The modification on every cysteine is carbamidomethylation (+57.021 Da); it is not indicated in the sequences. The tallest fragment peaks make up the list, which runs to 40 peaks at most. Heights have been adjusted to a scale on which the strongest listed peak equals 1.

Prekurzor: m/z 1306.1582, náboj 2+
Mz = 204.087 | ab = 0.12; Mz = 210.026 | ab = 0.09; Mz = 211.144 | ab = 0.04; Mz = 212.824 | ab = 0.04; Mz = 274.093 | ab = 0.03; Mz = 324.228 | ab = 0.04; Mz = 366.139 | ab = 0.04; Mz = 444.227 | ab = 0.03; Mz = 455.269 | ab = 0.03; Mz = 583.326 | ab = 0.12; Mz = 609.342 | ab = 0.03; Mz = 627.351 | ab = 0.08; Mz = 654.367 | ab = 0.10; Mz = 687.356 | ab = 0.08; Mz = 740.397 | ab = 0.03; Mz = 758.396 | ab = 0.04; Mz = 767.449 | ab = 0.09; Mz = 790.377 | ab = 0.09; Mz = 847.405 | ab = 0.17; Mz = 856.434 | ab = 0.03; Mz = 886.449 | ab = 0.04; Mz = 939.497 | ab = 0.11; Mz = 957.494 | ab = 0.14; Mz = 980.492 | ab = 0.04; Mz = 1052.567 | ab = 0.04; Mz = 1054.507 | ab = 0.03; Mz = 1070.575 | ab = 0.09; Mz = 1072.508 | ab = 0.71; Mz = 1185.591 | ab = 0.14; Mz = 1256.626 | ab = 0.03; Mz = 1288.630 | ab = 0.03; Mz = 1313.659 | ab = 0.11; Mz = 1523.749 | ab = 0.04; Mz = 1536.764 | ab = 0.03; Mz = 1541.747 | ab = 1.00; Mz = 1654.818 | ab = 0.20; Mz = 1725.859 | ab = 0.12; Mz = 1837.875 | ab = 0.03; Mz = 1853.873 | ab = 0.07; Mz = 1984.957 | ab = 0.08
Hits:
- MATPLLMQALPMGALPQGPMQN[Deamidated]ATK (low, 50%)
- MATPLLMQALPMGALPQGPMQ[Deamidated]NATK (very low, 35%)
Source protein: HLA class II histocompatibility antigen gamma chain (CD74, P04233) | Position in protein: 109-133
Identified fragments, assuming the first:
211.144 internal PL
324.228 internal PLL
444.227 internal LMQA
455.269 internal PLLM
583.326 internal PLLMQ
609.342 b6-H2O
627.351 b6
654.367 internal PLLMQA
758.396 b7
790.377 y7
847.405 y8
886.449 b8
957.494 b9
1052.567 b10-H2O
1054.507 y10-H2O
1070.575 b10
1072.508 y10
1185.591 y11
1256.626 y12
1313.659 y13
1523.749 y15-H2O
1541.747 y15
1654.818 y16
1725.859 y17
1984.957 y19

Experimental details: Organism(s): Homo sapiens. The protein sample was treated with trypsin for digestion. Frag. method: HCD.